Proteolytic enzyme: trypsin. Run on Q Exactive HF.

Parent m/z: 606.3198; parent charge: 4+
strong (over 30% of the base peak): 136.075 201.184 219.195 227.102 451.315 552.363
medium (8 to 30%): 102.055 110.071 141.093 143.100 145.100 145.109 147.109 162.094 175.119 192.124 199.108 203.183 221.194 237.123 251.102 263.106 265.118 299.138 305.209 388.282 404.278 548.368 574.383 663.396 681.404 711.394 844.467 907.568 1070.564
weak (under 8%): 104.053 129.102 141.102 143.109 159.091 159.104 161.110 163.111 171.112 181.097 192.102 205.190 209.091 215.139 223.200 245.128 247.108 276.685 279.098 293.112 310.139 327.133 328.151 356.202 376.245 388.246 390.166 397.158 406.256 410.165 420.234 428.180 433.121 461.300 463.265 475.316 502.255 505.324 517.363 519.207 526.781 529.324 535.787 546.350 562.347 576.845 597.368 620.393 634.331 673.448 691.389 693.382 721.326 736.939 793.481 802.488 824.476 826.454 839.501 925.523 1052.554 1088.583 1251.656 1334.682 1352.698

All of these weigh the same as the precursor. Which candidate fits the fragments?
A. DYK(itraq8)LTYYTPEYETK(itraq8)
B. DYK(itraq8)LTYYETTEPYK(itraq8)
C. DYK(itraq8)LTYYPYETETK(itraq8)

Answer A: DYK(itraq8)LTYYTPEYETK(itraq8).

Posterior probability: 0.99
Matched peaks: imm. E at 102.055, imm. Y at 136.075, a2+ at 251.102, y2++ at 276.685, b2+ at 279.098, tag ion at 305.209, internal TPE-H2O at 310.139, internal TPE at 328.151, b3++ at 356.202, internal PEY at 390.166, internal TYY at 428.180, y1+ at 451.315, b5++ at 463.265, internal PEYE at 519.207, y6-H2O++ at 526.781, y6++ at 535.787, y2+ at 552.363, y3-H2O+ at 663.396, y3+ at 681.404, b3-H2O+ at 693.382, b3+ at 711.394, b4+ at 824.476, y4-H2O+ at 826.454, y4+ at 844.467, b5+ at 925.523, y6-H2O+ at 1052.554, y6+ at 1070.564, b6+ at 1088.583, b7+ at 1251.656, y8+ at 1334.682, b8+ at 1352.698